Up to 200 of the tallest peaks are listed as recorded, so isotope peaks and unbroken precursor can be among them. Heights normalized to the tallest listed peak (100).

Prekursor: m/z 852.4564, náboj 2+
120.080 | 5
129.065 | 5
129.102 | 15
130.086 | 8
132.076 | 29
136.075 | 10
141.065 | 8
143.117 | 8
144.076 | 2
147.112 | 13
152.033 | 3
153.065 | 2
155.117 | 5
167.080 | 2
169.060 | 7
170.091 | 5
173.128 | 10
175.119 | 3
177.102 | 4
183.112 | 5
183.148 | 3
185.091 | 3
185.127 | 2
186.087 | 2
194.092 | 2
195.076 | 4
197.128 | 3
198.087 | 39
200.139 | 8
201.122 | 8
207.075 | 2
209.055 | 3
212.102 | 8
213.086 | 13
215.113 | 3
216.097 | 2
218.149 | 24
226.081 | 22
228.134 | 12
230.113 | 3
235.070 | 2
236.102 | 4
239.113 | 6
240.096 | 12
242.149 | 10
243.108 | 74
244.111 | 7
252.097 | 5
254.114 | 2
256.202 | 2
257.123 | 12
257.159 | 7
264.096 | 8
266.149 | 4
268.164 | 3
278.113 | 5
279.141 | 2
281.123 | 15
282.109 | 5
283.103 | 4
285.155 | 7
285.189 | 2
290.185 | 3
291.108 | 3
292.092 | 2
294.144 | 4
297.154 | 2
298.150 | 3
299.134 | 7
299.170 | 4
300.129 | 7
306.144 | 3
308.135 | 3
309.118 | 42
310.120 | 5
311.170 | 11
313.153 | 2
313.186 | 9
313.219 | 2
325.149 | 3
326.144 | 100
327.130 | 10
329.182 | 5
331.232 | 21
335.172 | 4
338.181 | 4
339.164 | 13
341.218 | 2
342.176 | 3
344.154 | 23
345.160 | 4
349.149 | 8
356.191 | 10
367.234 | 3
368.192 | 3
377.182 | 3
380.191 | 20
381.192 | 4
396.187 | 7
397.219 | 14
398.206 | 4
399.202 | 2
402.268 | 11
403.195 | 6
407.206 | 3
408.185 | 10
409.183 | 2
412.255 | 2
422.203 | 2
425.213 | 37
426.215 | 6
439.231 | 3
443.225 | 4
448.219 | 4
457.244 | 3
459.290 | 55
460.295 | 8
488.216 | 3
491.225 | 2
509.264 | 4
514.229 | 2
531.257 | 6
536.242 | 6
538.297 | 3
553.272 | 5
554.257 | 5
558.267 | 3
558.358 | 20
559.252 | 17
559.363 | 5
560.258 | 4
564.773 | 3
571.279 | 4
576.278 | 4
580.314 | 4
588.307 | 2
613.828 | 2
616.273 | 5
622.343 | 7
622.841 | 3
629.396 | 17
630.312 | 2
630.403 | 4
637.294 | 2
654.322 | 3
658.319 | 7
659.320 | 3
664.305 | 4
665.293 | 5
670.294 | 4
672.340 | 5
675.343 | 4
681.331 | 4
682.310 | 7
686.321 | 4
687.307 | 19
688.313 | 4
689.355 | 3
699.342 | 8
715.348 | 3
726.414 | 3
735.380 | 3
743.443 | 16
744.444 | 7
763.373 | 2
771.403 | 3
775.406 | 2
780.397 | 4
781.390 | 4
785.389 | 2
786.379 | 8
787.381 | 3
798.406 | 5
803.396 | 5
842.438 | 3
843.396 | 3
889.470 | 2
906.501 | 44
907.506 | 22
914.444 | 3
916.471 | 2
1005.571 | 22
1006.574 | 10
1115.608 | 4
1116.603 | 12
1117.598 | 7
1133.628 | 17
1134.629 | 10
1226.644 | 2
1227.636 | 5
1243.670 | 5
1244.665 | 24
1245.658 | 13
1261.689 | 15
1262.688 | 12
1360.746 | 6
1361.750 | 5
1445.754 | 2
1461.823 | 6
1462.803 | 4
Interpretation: [+57.0215]-GQTVQQVYNAVGALAK (prob. 0.30)
Neutral mass: 1702.898 Da
Fragment matches:
internal-GA 129.065
y1-H2O 129.102
y1-NH3 130.086
imm(Y) 136.075
y1 147.112
internal-AL 185.127
internal-NA 186.087
y2-H2O 200.139
y2-NH3 201.122
internal-QT-H2O 212.102
a2 215.113
y2 218.149
b2-NH3 226.081
internal-VQ 228.134
internal-QT 230.113
internal-GAL 242.149
b2 243.108
b2+i 244.111
internal-QQ 257.123
internal-YN 278.113
internal-NAV 285.155
internal-AVGA 299.170
internal-QTV-H2O 311.170
internal-GALA 313.186
y3-H2O 313.219
b3-H2O 326.144
b3-NH3 327.130
internal-QTV 329.182
y3 331.232
internal-VGAL 341.218
internal-NAVG 342.176
b3 344.154
b3+i 345.160
internal-YNA 349.149
internal-VQQ 356.191
internal-VYN 377.182
y4 402.268
b4-H2O 425.213
b4-H2O+i 426.215
b4 443.225
internal-VYNA 448.219
y5 459.290
y5+i 460.295
b5-H2O 553.272
b5-NH3 554.257
y6 558.358
y6+i 559.363
b5 571.279
y7 629.396
y7+i 630.403
b6-H2O 681.331
b6-NH3 682.310
b6 699.342
y8-NH3 726.414
y8 743.443
y8+i 744.444
b7-H2O 780.397
b7 798.406
y9-NH3 889.470
y9 906.501
y9+i 907.506
y10 1005.571
y10+i 1006.574
y11-NH3 1116.603
y11-NH3+i 1117.598
y11 1133.628
y11+i 1134.629
y12-NH3 1244.665
y12-NH3+i 1245.658
y12 1261.689
y12+i 1262.688
y13 1360.746
y13+i 1361.750

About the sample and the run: Experimental condition: genotype: wild type. Digest: trypsin. Fragmented by HCD.